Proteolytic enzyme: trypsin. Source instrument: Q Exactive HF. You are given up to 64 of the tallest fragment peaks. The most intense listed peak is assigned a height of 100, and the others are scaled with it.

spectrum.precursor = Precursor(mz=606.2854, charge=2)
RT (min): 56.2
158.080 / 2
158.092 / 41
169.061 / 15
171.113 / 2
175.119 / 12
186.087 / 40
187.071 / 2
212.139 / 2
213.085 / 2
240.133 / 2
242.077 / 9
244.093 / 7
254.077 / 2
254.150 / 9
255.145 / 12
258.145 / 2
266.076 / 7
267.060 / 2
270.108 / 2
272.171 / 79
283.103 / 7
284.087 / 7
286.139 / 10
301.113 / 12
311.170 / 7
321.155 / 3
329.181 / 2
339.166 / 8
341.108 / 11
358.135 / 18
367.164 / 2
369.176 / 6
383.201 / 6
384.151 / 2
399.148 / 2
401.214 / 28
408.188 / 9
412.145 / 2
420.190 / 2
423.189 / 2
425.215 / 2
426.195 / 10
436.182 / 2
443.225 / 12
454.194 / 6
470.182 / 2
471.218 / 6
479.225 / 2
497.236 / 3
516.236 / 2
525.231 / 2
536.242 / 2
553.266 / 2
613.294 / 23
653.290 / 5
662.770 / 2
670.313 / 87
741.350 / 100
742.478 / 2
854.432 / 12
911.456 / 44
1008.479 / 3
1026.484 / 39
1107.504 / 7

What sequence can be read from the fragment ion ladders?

With a charge of 2+, the precursor at m/z 606.2854 amounts to 1210.556 Da as a neutral molecule.

With water plus a proton (19.018) as the starting point, the y ladder from the C-terminus reads:
y1 175.119: +156.101 = R
y2 272.171: +97.052 = P
y3 401.214: +129.043 = E
y4 516.236: +115.022 = D
y5 613.294: +97.058 = P
y6 670.313: +57.019 = G
y7 741.350: +71.037 = A
y8 854.432: +113.082 = L/I
y9 911.456: +57.024 = G
y10 1026.484: +115.028 = D
From the last y ion to the whole peptide (MH+): 185.08 = tentatively A + N, or G + Q, order unknown

We read the b series from the N-terminus, starting from a proton (1.007):
b2 186.087: +185.080 = tentatively A + N, or G + Q, order unknown
b3 301.113: +115.026 = D
b4 358.135: +57.022 = G
b5 471.218: +113.083 = L/I

Putting the steps together: [185.080 Da]DGLAGPDEPR. This is not a full sequence. Read L as L or I.

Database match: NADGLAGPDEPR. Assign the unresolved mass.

185.080: NA, 185.080 by calculation
Calculated mass 1210.558 Da; observed 1210.556 Da.

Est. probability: 99%
Peak identities:
- 158.092: a2
- 169.061: b2-17
- 171.113: internal GL
- 175.119: y1
- 186.087: b2
- 187.071: internal AD
- 213.085: internal PD
- 244.093: internal ADG
- 255.145: y2-17
- 270.108: internal GPD
- 272.171: y2
- 283.103: b3-18
- 284.087: b3-17
- 286.139: internal DGL
- 301.113: b3
- 341.108: b4-17
- 358.135: b4
- 383.201: y3-18
- 399.148: internal GPDE
- 401.214: y3
- 443.225: a5
- 454.194: b5-17
- 471.218: b5
- 516.236: y4
- 525.231: b6-17
- 613.294: y5
- 653.290: y6-17
- 670.313: y6
- 741.350: y7
- 854.432: y8
- 911.456: y9
- 1008.479: y10-18
- 1026.484: y10